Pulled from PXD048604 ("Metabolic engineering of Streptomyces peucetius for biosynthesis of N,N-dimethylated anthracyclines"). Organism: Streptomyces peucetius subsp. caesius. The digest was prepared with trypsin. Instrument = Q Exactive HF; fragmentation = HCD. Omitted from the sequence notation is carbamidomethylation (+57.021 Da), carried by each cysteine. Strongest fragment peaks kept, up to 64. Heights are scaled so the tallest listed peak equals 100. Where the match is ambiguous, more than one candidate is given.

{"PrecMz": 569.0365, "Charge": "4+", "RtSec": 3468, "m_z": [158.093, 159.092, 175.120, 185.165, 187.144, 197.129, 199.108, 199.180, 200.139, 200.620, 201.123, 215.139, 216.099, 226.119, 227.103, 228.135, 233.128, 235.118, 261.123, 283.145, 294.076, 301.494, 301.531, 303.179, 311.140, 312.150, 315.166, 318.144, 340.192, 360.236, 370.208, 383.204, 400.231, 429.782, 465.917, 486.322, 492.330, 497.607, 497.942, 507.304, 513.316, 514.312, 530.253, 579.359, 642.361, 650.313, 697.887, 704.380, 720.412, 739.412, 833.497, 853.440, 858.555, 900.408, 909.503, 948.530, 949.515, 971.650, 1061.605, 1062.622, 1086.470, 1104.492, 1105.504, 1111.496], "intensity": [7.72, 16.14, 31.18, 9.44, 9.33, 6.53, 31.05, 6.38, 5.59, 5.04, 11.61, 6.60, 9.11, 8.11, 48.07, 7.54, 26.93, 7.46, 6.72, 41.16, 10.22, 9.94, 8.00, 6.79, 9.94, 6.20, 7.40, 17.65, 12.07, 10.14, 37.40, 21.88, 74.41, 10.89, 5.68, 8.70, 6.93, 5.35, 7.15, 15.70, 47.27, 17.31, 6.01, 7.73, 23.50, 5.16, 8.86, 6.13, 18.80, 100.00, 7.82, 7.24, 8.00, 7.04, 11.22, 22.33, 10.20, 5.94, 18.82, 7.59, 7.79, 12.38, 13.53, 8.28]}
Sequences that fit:
#1 FYGSPHAGTWPYGLPELPGAR | probable, 90%
Chemical formula: C108H149N27O28
Monoisotopic mass: 2272.1065 Da
Precursor error: +4.6 ppm
Explained intensity: 62%
Bond coverage: 8 of 20
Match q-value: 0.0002
Neutral mass: 2272.117 Da
Order not fixed by the main ion series: F1-Y2, G3-W10, P11-L14, G19-A20
Fragment ions: y1-NH3 (158.093) | immonium W (159.092) | y1 (175.120) | PE-CO internal (199.108) | y4 2+ (200.620) | PGA internal (226.119) | PE internal (227.103) | PY-CO internal (233.128) | PH internal (235.118) | PY internal (261.123) | a2 (283.145) | y3 (303.179) | b2 (311.140) | PYG internal (318.144) | y7 2+ (370.208) | y4-NH3 (383.204) | y4 (400.231) | y5 (513.316) | y6 (642.361) | y7 (739.412) | b9-H2O (900.408) | b10-H2O (1086.470) | b10 (1104.492) | b10 M+1 (1105.504)